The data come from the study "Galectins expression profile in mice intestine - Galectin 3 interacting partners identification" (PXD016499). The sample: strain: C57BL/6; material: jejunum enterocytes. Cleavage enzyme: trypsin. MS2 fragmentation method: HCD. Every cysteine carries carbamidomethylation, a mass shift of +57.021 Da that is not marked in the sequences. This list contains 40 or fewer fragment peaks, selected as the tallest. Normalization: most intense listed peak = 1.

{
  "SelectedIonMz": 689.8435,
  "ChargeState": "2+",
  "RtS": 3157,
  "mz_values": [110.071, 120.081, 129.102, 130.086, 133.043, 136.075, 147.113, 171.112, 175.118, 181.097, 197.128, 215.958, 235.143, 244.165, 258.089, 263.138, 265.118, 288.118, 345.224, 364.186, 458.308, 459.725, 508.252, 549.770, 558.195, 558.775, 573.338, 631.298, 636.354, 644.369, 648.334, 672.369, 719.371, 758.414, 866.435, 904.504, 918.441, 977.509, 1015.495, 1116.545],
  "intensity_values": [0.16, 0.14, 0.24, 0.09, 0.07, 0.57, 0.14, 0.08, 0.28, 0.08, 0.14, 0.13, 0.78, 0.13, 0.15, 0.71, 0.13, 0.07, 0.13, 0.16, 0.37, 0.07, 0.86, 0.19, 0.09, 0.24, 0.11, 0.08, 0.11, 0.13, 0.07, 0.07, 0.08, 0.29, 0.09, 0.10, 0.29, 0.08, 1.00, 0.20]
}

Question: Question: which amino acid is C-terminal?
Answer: It is arginine (R).

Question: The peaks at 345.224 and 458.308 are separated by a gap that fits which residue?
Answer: Observed 113.084, residue mass 113.084, matched to leucine or isoleucine (L/I).

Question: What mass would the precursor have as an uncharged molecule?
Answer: The neutral mass is 1377.672 Da, from (m/z − 1.00728) × 2.

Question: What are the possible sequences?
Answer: VYTPCNADIGLR (99%)

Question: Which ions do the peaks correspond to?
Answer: 133.043 = imm. C(cam) | 136.075 = imm. Y | 171.112 = int(IG) | 175.118 = y(1) | 235.143 = a(2) | 258.089 = int(PC) | 263.138 = b(2) | 265.118 = int(YT) | 345.224 = y(3) | 364.186 = b(3) | 458.308 = y(4) | 459.725 = y(8)^2 | 508.252 = y(9)^2 | 549.770 = y(10)-18^2 | 558.195 = int(PCNAD) | 558.775 = y(10)^2 | 573.338 = y(5) | 631.298 = y(11)-18^2 | 644.369 = y(6) | 758.414 = y(7) | 918.441 = y(8) | 1015.495 = y(9) | 1116.545 = y(10)